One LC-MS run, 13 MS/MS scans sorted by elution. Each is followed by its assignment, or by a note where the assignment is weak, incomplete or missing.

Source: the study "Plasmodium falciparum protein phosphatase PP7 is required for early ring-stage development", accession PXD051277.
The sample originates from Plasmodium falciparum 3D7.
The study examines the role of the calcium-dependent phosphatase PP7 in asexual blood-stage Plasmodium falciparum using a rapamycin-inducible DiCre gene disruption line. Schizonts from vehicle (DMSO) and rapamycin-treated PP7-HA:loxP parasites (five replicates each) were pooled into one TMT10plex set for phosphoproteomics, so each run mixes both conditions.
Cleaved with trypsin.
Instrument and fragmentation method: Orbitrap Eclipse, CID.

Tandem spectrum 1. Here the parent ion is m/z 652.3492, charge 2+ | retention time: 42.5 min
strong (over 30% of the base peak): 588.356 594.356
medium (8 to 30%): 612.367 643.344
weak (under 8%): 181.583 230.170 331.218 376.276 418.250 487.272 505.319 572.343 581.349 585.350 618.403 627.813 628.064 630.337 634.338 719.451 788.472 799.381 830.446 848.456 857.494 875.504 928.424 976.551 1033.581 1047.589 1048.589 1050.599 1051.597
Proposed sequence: [TMT6plex]-TSS[Phospho]TIEK[TMT6plex] (firm)
Mods: a TMT 6/10/11-plex tag on the N-terminus, phosphorylation on S3 and a TMT 6/10/11-plex tag on K7
Molecular formula: C47[13C]8H97N10[15N]2O21P
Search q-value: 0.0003
Order not fixed by the main ion series: none
Identified fragments: 376.28 -> y1, 505.32 -> y2, 618.40 -> y3, 719.45 -> y4, 331.22 -> b1, 418.25 -> b2, 799.38 -> b5, 928.42 -> b6, 788.47 -> y5-98, 875.50 -> y6-98, 487.27 -> b3-98, 830.45 -> b6-98, 643.34 -> parent-18^2, 230.17 -> cleaved tag

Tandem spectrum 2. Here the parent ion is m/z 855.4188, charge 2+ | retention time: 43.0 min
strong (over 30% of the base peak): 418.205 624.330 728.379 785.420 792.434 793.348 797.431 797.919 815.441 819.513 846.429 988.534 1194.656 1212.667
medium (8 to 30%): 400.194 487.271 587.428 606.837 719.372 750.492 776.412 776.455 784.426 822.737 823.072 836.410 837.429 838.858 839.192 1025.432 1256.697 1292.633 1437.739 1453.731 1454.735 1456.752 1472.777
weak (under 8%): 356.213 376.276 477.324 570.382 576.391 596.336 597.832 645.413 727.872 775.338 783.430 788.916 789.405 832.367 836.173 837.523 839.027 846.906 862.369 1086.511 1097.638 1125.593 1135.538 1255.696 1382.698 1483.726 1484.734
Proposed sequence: [TMT6plex]-K[TMT6plex]YS[Phospho]PYDNER (firm)
Mods: a TMT 6/10/11-plex tag on the N-terminus, a TMT 6/10/11-plex tag on K1 and phosphorylation on S3
Molecular formula: C67[13C]8H115N16[15N]2O25P
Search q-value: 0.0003
Order not fixed by the main ion series: P4-D6, N7-R9
Identified fragments: 418.21 -> y3, 793.35 -> y6, 587.43 -> b1, 750.49 -> b2, 1292.63 -> b6, 400.19 -> y3-18, 775.34 -> y6-18, 862.37 -> y7-98, 1025.43 -> y8-98, 819.51 -> b3-98, 1194.66 -> b6-98, 597.83 -> b6-98^2, 1437.74 -> b8-98, 719.37 -> b8-98^2, 846.91 -> parent-17^2

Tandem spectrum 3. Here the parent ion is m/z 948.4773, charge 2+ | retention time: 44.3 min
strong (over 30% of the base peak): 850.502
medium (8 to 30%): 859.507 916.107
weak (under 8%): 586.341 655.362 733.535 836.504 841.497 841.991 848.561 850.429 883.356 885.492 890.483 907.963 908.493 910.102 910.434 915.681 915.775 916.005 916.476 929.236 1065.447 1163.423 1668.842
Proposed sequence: [TMT6plex]-EINS[Phospho]QS[Phospho]DK[TMT6plex]K[TMT6plex] (good)
Mods: a TMT 6/10/11-plex tag on the N-terminus, phosphorylation on S4, phosphorylation on S6, a TMT 6/10/11-plex tag on K8 and a TMT 6/10/11-plex tag on K9
Molecular formula: C66[13C]12H135N16[15N]3O30P2
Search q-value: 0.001
Order not fixed by the main ion series: E1-N3, S4-S6
Identified fragments: 733.54 -> y2, 848.56 -> y3, 586.34 -> b3, 1163.42 -> b7, 655.36 -> b4-98, 1065.45 -> b7-98

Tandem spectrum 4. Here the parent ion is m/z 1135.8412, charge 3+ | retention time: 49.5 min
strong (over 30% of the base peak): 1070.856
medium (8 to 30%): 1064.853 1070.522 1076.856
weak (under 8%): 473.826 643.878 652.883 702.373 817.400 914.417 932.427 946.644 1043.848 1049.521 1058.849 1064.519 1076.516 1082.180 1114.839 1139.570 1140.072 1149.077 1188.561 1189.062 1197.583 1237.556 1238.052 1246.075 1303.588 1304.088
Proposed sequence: [TMT6plex]-SRNDDDS[Phospho]SGEYGS[Phospho]VQDENDVNK[TMT6plex]K[TMT6plex] (speculative); [TMT6plex]-SRNDDDSS[Phospho]GEYGS[Phospho]VQDENDVNK[TMT6plex]K[TMT6plex] (speculative); [TMT6plex]-SRNDDDS[Phospho]S[Phospho]GEYGSVQDENDVNK[TMT6plex]K[TMT6plex] (speculative)
Identified fragments (first sequence): 946.64 -> y4, 473.83 -> y4^2, 652.88 -> y7^2, 1237.56 -> y17^2, 702.37 -> b4, 817.40 -> b5, 932.43 -> b6, 643.88 -> y7-18^2, 1188.56 -> y17-98^2, 1246.08 -> y18-98^2, 1303.59 -> y19-98^2, 914.42 -> b6-18, 1189.06 -> y17-98^2+i, 1238.05 -> y17^2+i, 1304.09 -> y19-98^2+i

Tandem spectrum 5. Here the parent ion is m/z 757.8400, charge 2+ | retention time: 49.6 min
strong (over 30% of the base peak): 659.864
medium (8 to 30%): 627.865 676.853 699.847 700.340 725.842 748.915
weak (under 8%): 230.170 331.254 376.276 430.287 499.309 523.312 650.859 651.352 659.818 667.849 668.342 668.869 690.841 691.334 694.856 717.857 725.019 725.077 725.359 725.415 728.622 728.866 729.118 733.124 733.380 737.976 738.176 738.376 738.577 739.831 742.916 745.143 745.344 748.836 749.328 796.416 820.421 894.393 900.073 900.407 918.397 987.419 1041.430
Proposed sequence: [TMT6plex]-SLS[Phospho]NNS[Phospho]M[Oxidation]K[TMT6plex] (good)
Mods: a TMT 6/10/11-plex tag on the N-terminus, phosphorylation on S3, phosphorylation on S6, oxidation on M7 and a TMT 6/10/11-plex tag on K8
Molecular formula: C50[13C]8H103N13[15N]2O25P2S
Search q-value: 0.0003
Order not fixed by the main ion series: S1-L2, N4-S6
Identified fragments: 376.28 -> y1, 523.31 -> y2, 918.40 -> y5, 430.29 -> b2, 820.42 -> y5-98, 987.42 -> y6-98, 499.31 -> b3-98, 894.39 -> b6-98, 1041.43 -> b7-98, 725.84 -> parent-64^2, 748.84 -> parent-18^2, 749.33 -> parent-17^2, 230.17 -> cleaved tag

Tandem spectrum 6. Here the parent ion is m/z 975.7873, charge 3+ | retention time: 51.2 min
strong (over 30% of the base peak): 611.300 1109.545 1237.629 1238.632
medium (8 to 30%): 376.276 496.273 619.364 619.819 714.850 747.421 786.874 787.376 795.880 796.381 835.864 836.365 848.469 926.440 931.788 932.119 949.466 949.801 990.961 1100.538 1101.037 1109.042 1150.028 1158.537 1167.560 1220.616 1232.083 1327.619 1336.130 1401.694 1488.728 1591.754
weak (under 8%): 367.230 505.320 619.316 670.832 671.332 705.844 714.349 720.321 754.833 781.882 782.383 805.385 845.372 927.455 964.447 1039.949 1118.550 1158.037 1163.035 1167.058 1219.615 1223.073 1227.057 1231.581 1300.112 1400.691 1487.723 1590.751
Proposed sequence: [TMT6plex]-HEDVRS[Phospho]YQNSYPYETQNEK[TMT6plex] (good); [TMT6plex]-HEDVRSYQNS[Phospho]YPYETQNEK[TMT6plex] (speculative)
Mods: a TMT 6/10/11-plex tag on the N-terminus, phosphorylation on S6 and a TMT 6/10/11-plex tag on K19
Molecular formula: C118[13C]8H188N31[15N]2O45P
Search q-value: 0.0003
Order not fixed by the main ion series: V4-N9, P12-E14
Identified fragments (first sequence): 376.28 -> y1, 505.32 -> y2, 619.36 -> y3, 747.42 -> y4, 848.47 -> y5, 1237.63 -> y8, 619.32 -> y8^2, 1400.69 -> y9, 1487.72 -> y10, 1158.04 -> y16^2, 367.23 -> b1, 496.27 -> b2, 611.30 -> b3, 1219.62 -> y8-18, 1109.04 -> y16-98^2, 670.83 -> b9-98^2, 714.35 -> b10-98^2, 1590.75 -> b11-98, 795.88 -> b11-98^2, 835.86 -> b11-18^2, 619.82 -> y8^2+i, 671.33 -> b9-98^2+i, 714.85 -> b10-98^2+i, 836.37 -> b11-18^2+i, 1238.63 -> y8+i, 1401.69 -> y9+i, 1488.73 -> y10+i, 1591.75 -> b11-98+i

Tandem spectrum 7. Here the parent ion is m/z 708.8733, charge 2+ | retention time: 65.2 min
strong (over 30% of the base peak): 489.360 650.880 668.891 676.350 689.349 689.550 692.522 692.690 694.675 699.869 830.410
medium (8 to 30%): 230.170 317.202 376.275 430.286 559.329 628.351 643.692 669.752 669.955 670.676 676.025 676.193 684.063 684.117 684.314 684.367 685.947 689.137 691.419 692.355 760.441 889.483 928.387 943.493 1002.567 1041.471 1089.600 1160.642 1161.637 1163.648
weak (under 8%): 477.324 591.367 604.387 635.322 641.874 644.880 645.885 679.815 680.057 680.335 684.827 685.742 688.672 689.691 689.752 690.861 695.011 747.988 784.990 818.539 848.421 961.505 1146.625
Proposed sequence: [TMT6plex]-SLES[Phospho]SDIK[TMT6plex] (firm)
Mods: a TMT 6/10/11-plex tag on the N-terminus, phosphorylation on S4 and a TMT 6/10/11-plex tag on K8
Molecular formula: C52[13C]8H104N11[15N]2O23P
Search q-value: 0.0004
Order not fixed by the main ion series: none
Identified fragments: 376.28 -> y1, 489.36 -> y2, 604.39 -> y3, 691.42 -> y4, 317.20 -> b1, 430.29 -> b2, 559.33 -> b3, 928.39 -> b6, 1041.47 -> b7, 760.44 -> y5-98, 889.48 -> y6-98, 1002.57 -> y7-98, 628.35 -> b4-98, 830.41 -> b6-98, 943.49 -> b7-98, 699.87 -> parent-18^2, 230.17 -> cleaved tag

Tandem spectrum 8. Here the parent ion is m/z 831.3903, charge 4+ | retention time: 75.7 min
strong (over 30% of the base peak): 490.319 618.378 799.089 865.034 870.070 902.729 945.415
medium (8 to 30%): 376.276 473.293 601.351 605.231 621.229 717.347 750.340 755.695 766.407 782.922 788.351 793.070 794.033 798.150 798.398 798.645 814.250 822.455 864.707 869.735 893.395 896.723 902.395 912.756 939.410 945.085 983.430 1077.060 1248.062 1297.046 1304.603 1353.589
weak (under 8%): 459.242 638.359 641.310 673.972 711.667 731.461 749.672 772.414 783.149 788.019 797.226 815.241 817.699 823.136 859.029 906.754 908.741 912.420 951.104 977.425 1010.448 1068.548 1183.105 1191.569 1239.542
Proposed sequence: [TMT6plex]-NDYIK[TMT6plex]NS[Phospho]YHDDDLDDDDIQNK[TMT6plex] (good)
Mods: a TMT 6/10/11-plex tag on the N-terminus, a TMT 6/10/11-plex tag on K5, phosphorylation on S7 and a TMT 6/10/11-plex tag on K21
Molecular formula: C130[13C]12H216N32[15N]3O54P
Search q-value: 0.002
Order not fixed by the main ion series: N1-D2, Y3-L13
Identified fragments: 376.28 -> y1, 490.32 -> y2, 618.38 -> y3, 731.46 -> y4, 1191.57 -> y8, 459.24 -> b2, 749.67 -> b14^3, 788.02 -> b15^3, 864.71 -> b17^3, 902.40 -> b18^3, 945.09 -> b19^3, 473.29 -> y2-17, 601.35 -> y3-17, 638.36 -> b7-98^2, 788.35 -> b15^3+i

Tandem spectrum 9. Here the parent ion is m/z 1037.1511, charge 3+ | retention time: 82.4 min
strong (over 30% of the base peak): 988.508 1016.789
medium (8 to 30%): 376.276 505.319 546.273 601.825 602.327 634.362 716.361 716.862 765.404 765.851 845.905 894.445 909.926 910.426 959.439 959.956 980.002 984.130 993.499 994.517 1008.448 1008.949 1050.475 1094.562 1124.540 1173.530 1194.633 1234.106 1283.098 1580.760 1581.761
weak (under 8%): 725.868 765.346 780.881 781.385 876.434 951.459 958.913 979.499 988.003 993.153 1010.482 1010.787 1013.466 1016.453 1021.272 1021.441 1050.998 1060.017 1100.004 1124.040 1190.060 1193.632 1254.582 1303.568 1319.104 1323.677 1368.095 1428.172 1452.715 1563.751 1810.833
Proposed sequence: [TMT6plex]-NSDK[TMT6plex]S[Phospho]ETNDEEEVTVEMEEK[TMT6plex] (tentative); [TMT6plex]-NSDK[TMT6plex]SET[Phospho]NDEEEVTVEMEEK[TMT6plex] (tentative)
Identified fragments (first sequence): 376.28 -> y1, 505.32 -> y2, 634.36 -> y3, 765.40 -> y4, 894.45 -> y5, 1094.56 -> y7, 1193.63 -> y8, 1580.76 -> y11, 546.27 -> b3, 765.35 -> b9^2, 958.91 -> b12^2, 1008.45 -> b13^2, 876.43 -> y5-18, 601.83 -> b7-98^2, 716.36 -> b9-98^2, 780.88 -> b10-98^2, 909.93 -> b12-98^2, 1124.04 -> b16-98^2, 602.33 -> b7-98^2+i, 716.86 -> b9-98^2+i, 765.85 -> b9^2+i, 781.39 -> b10-98^2+i, 910.43 -> b12-98^2+i, 1008.95 -> b13^2+i, 1124.54 -> b16-98^2+i, 1194.63 -> y8+i, 1581.76 -> y11+i

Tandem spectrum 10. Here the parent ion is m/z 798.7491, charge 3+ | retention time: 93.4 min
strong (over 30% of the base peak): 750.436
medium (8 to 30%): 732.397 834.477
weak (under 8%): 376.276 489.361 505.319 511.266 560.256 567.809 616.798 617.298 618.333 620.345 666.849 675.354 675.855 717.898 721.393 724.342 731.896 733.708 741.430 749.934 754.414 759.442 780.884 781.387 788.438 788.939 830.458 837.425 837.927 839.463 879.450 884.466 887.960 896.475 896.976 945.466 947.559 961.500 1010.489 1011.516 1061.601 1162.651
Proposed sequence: [TMT6plex]-TNIS[Phospho]QEHITNILTDEK[TMT6plex] (good); [TMT6plex]-T[Phospho]NISQEHITNILTDEK[TMT6plex] (speculative)
Mods: a TMT 6/10/11-plex tag on the N-terminus, phosphorylation on S4 and a TMT 6/10/11-plex tag on K16
Molecular formula: C94[13C]8H171N24[15N]2O37P
Order not fixed by the main ion series: T1-H7
Identified fragments (first sequence): 376.28 -> y1, 505.32 -> y2, 620.35 -> y3, 721.39 -> y4, 834.48 -> y5, 947.56 -> y6, 1061.60 -> y7, 1162.65 -> y8, 560.26 -> b7^2, 616.80 -> b8^2, 724.34 -> b10^2, 780.88 -> b11^2, 837.43 -> b12^2, 945.47 -> b14^2, 884.47 -> b6-98, 511.27 -> b7-98^2, 567.81 -> b8-98^2, 618.33 -> b9-98^2, 675.35 -> b10-98^2, 731.90 -> b11-98^2, 788.44 -> b12-98^2, 896.48 -> b14-98^2, 617.30 -> b8^2+i, 675.86 -> b10-98^2+i, 732.40 -> b11-98^2+i, 781.39 -> b11^2+i, 788.94 -> b12-98^2+i, 837.93 -> b12^2+i, 896.98 -> b14-98^2+i

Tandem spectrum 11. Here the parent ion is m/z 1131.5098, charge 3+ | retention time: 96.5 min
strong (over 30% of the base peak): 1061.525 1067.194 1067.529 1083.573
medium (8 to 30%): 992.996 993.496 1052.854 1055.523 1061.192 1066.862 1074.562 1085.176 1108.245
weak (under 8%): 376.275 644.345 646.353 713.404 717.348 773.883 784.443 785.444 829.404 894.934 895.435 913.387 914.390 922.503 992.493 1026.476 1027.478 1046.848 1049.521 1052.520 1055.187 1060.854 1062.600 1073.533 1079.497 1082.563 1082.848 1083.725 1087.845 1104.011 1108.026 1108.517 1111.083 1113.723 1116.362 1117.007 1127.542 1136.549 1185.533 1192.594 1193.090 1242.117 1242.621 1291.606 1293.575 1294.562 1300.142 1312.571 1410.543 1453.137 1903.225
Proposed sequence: [TMT6plex]-SNTS[Phospho]DVLSS[Phospho]EPVNQGFYEQHASSYK[TMT6plex] (speculative); [TMT6plex]-SNTS[Phospho]DVLS[Phospho]SEPVNQGFYEQHASSYK[TMT6plex] (speculative); [TMT6plex]-S[Phospho]NTSDVLS[Phospho]SEPVNQGFYEQHASSYK[TMT6plex] (speculative); [TMT6plex]-S[Phospho]NTSDVLSS[Phospho]EPVNQGFYEQHASSYK[TMT6plex] (speculative)
Identified fragments (first sequence): 376.28 -> y1, 713.40 -> y4, 784.44 -> y5, 992.49 -> y15^2, 913.39 -> b6, 1026.48 -> b7, 914.39 -> b6+i, 1027.48 -> b7+i

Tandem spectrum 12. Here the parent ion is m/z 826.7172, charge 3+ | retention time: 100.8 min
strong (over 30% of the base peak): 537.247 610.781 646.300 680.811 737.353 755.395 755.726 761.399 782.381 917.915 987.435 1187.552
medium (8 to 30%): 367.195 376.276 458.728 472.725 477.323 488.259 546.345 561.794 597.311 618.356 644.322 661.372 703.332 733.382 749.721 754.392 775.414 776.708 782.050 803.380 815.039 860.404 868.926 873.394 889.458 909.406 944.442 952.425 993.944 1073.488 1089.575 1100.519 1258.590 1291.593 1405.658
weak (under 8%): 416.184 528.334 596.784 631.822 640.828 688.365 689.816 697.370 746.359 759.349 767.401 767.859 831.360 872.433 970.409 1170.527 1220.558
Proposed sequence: [TMT6plex]-RYS[Phospho]DIEFASLNNDS[Phospho]TK[TMT6plex] (firm)
Mods: a TMT 6/10/11-plex tag on the N-terminus, phosphorylation on S3, phosphorylation on S14 and a TMT 6/10/11-plex tag on K16
Molecular formula: C95[13C]8H164N24[15N]2O40P2
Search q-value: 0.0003
Order not fixed by the main ion series: R1-D4
Identified fragments: 376.28 -> y1, 477.32 -> y2, 644.32 -> y3, 759.35 -> y4, 873.39 -> y5, 987.44 -> y6, 1100.52 -> y7, 1187.55 -> y8, 1258.59 -> y9, 1405.66 -> y10, 703.33 -> y10^2, 767.86 -> y11^2, 831.36 -> b4, 416.18 -> b4^2, 944.44 -> b5, 472.73 -> b5^2, 1073.49 -> b6, 537.25 -> b6^2, 1220.56 -> b7, 610.78 -> b7^2, 1291.59 -> b8, 646.30 -> b8^2, 689.82 -> b9^2, 746.36 -> b10^2, 803.38 -> b11^2, 860.40 -> b12^2, 917.92 -> b13^2, 546.35 -> y3-98, 661.37 -> y4-98, 775.41 -> y5-98, 889.46 -> y6-98, 970.41 -> y6-17, 1089.58 -> y8-98, 1170.53 -> y8-17, 618.36 -> b3-98, 733.38 -> b4-98, 367.20 -> b4-98^2, 488.26 -> b6-98^2, 561.79 -> b7-98^2, 597.31 -> b8-98^2, 640.83 -> b9-98^2, 680.81 -> b9-18^2, 697.37 -> b10-98^2, 737.35 -> b10-18^2, 754.39 -> b11-98^2, 868.93 -> b13-98^2, 909.41 -> b13-17^2, 952.43 -> b14-98^2

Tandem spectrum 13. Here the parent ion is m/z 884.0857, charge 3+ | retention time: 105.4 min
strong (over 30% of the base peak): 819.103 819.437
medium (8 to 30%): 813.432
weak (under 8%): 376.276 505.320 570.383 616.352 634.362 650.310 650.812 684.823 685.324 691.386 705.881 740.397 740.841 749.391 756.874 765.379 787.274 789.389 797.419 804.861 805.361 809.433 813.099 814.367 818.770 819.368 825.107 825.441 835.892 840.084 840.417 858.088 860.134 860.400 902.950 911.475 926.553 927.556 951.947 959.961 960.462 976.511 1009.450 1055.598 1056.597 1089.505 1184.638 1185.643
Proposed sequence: [TMT6plex]-LNILQDEES[Phospho]RS[Phospho]NIDEEK[TMT6plex] (good)
Mods: a TMT 6/10/11-plex tag on the N-terminus, phosphorylation on S9, phosphorylation on S11 and a TMT 6/10/11-plex tag on K17
Molecular formula: C99[13C]8H180N26[15N]2O45P2
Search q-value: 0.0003
Order not fixed by the main ion series: L1-I3, L4-D6, R10-S11, N12-I13
Identified fragments: 376.28 -> y1, 505.32 -> y2, 634.36 -> y3, 749.39 -> y4, 976.51 -> y6, 650.31 -> y8^2, 570.38 -> b3, 926.55 -> b6, 1055.60 -> b7, 1184.64 -> b8, 616.35 -> y3-18, 684.82 -> y9-98^2, 959.96 -> b14-98^2, 650.81 -> y8^2+i, 927.56 -> b6+i, 1185.64 -> b8+i